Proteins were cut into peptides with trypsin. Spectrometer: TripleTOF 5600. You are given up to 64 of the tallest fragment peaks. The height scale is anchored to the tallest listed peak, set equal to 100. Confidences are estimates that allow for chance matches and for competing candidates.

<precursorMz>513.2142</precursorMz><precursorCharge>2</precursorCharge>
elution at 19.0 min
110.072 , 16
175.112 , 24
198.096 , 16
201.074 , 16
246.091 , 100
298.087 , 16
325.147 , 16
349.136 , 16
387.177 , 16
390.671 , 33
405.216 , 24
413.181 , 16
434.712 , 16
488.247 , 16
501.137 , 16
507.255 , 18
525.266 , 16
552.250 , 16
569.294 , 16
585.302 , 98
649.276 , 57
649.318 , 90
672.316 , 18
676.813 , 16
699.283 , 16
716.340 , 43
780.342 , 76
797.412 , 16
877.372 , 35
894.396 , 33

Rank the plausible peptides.
MNMPM[Oxidation]TER
Confidence in the match: strong, 90%
Alternative assignments: MNM[Oxidation]PMTER (very weak, 5%)
Localization is not certain.

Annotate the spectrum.
246.09: b2, 585.30: y5-64, 780.34: y6, 716.34: y6-64, 877.37: y7-17, 894.40: y7, 390.67: y6(2+), 405.22: y3, 349.14: a3, 325.15: y5(2+), 488.25: y4-64, 552.25: y4